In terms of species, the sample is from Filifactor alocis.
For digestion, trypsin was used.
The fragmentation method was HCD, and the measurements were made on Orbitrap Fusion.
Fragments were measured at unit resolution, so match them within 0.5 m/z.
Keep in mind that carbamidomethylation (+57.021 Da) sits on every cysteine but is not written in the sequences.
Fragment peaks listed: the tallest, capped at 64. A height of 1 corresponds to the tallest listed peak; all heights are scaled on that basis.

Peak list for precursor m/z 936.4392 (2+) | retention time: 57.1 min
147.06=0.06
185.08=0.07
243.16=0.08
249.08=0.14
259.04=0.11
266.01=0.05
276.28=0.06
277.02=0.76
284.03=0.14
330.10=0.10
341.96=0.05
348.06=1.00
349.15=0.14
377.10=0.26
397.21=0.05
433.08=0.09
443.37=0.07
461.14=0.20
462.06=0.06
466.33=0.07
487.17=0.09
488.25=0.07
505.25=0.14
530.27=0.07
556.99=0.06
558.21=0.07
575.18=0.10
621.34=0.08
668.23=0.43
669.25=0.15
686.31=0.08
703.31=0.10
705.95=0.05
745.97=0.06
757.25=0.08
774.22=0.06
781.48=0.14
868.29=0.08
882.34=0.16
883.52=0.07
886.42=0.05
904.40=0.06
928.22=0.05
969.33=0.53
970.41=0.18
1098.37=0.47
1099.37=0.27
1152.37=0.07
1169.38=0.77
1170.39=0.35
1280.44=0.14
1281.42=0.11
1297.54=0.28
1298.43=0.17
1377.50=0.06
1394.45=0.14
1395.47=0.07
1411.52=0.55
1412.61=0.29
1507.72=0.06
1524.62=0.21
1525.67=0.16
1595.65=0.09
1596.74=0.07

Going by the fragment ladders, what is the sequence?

Precursor (2+) at m/z 936.4392: neutral mass 1870.864 Da.

With water plus a proton (19.018) as the starting point, the y ladder from the C-terminus reads:
y1 147.06: +128.04 = K/Q
y3 377.10: +230.04 = a gap (could be D + D, or E + T, or M + V, in either order)
y4 505.25: +128.15 = K/Q
y5 668.23: +162.98 = Y
y6 781.48: +113.25 = L/I
y7 882.34: +100.86 = T
y8 969.33: +86.99 = S
y9 1098.37: +129.04 = E
y10 1169.38: +71.01 = A
y11 1297.54: +128.16 = K/Q
y12 1411.52: +113.98 = N
y13 1524.62: +113.10 = L/I
y14 1595.65: +71.03 = A
Interval from the last y ion to the full peptide (MH+): 276.22 = a gap (could be E + F, or E + M(+15.99), or L/I + Y, in either order)

Stepping through the b ions from the N-terminus, beginning from a proton (1.007):
b2 277.02: +276.01 = a gap (could be E + F, or E + M(+15.99), or L/I + Y, in either order)
b3 348.06: +71.04 = A
b4 461.14: +113.08 = L/I
b5 575.18: +114.04 = N
b6 703.31: +128.13 = K/Q
b7 774.22: +70.91 = A

Partial sequence: [276.01]ALN(K/Q)AESTLY(K/Q)[230.04](K/Q). L = Leu or Ile.

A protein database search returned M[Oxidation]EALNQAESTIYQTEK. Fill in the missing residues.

276.01 Da is M[Oxidation]E, whose residues add up to 276.078.
230.04 Da is TE, whose residues add up to 230.090.
The peptide's calculated mass is 1870.862 Da.

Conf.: high
Fragment ions: 147.06 (y1); 377.10 (y3); 505.25 (y4); 668.23 (y5); 781.48 (y6); 882.34 (y7); 969.33 (y8); 1098.37 (y9); 1169.38 (y10); 1297.54 (y11); 1411.52 (y12); 1524.62 (y13); 1595.65 (y14); 277.02 (b2); 348.06 (b3); 461.14 (b4); 575.18 (b5); 703.31 (b6); 774.22 (b7); 487.17 (y4-H2O); 1152.37 (y10-NH3); 1280.44 (y11-NH3); 1507.72 (y13-NH3); 330.10 (b3-H2O); 558.21 (b5-NH3); 686.31 (b6-NH3); 757.25 (b7-NH3); 886.42 (b8-NH3); 249.08 (a2); 433.08 (a4); 259.04 (y2-NH3 or b2-H2O); 462.06 (b4 isotope); 669.25 (y5 isotope); 883.52 (y7 isotope); 970.41 (y8 isotope); 1099.37 (y9 isotope); 1170.39 (y10 isotope); 1281.42 (y11-NH3 isotope); 1298.43 (y11 isotope); 1412.61 (y12 isotope); 1525.67 (y13 isotope)